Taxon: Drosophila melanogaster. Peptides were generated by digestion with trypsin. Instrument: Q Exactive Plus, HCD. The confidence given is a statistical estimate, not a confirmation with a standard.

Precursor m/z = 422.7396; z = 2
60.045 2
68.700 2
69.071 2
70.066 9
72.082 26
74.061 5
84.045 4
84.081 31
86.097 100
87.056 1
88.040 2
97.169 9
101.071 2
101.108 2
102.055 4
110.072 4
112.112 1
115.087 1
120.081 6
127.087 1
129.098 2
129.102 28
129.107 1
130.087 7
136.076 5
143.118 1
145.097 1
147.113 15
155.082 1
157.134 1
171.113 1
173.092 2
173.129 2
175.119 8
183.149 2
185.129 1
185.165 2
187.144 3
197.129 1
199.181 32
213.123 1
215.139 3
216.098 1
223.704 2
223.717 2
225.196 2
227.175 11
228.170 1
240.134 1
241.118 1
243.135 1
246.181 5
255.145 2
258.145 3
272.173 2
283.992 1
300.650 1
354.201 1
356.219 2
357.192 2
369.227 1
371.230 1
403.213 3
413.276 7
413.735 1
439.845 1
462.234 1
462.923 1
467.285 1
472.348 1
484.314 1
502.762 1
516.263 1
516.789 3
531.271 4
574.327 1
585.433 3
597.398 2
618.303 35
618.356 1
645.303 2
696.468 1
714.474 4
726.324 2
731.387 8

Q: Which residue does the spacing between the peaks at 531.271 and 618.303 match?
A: The step is 87.032; serine (S) has residue mass 87.032 and matches it.

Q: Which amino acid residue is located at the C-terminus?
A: R, arginine.

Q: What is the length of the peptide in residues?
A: It has 7 residues.

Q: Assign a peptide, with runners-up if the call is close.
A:
1. ILSQMPR, probability 0.99

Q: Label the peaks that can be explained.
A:
y(1) 175.12
y(2) 272.17
y(3) 403.21
y(4) 531.27
y(5) 618.30
y(6) 731.39
b(2) 227.18
y(2)-NH3 255.15
y(5)-H2O++ 300.65
y(6)-H2O++ 357.19
a(2) 199.18
prec-H2O++ 413.74
SQ internal 216.10
S immonium 60.05
P immonium 70.07
Q-NH3 immonium 84.05
L/I immonium 86.10
Q immonium 101.07